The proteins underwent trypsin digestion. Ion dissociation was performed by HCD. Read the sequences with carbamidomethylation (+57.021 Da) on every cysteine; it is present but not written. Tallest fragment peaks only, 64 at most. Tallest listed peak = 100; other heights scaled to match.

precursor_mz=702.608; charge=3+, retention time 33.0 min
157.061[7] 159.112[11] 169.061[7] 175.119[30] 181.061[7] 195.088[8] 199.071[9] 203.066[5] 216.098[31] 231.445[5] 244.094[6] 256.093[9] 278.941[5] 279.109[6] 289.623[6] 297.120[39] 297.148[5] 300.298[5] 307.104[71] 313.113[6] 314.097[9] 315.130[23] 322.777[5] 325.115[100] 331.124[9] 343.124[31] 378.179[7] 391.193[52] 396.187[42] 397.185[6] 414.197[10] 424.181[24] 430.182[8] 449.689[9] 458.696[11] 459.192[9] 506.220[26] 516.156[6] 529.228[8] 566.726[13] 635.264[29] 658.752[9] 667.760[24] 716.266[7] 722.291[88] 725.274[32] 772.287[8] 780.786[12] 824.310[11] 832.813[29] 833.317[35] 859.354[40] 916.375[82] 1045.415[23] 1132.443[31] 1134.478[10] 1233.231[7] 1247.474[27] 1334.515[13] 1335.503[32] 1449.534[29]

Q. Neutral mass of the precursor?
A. Mass (neutral) 2104.802 Da, computed as (m/z − 1.00728) × 3.

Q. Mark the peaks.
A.
y1 175.119
y3 391.193
y4 506.220
y5 635.264
y6 722.291
y7^2+ 430.182
y8 916.375
y8^2+ 458.696
y9 1045.415
y10 1132.443
y10^2+ 566.726
y12 1334.515
y12^2+ 667.760
y13 1449.534
y13^2+ 725.274
y15^2+ 832.813
b2 169.061
b3 256.093
b4 343.124
b6 529.228
b9 859.354
b13 1247.474
y8-H2O^2+ 449.689
y12-H2O^2+ 658.752
y13-H2O^2+ 716.266
y14-NH3^2+ 780.786
y15-NH3^2+ 824.310
b4-H2O 325.115
b5-H2O 424.181
a4 315.130
internal-GH 195.088
internal-DS 203.066
internal-SQ 216.098
internal-QD 244.094
internal-SQD-H2O 313.113
internal-SQD 331.124
y15^2+ 13C 833.317

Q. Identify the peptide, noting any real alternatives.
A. (pyro)-QGSSVSQDSDSEGHSEDSER
Confidence: confident, 99%

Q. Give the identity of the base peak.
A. m/z 325.115 is due to b4-H2O, that is, the first 4 residues (QGSS), charge 1+ after loss of water.

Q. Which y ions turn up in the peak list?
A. y1, y3, y4, y5, y6, y7, y8, y9, y10, y12, y13 and y15.

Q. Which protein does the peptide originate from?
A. Filaggrin (FLG, P20930), residues 942 to 961.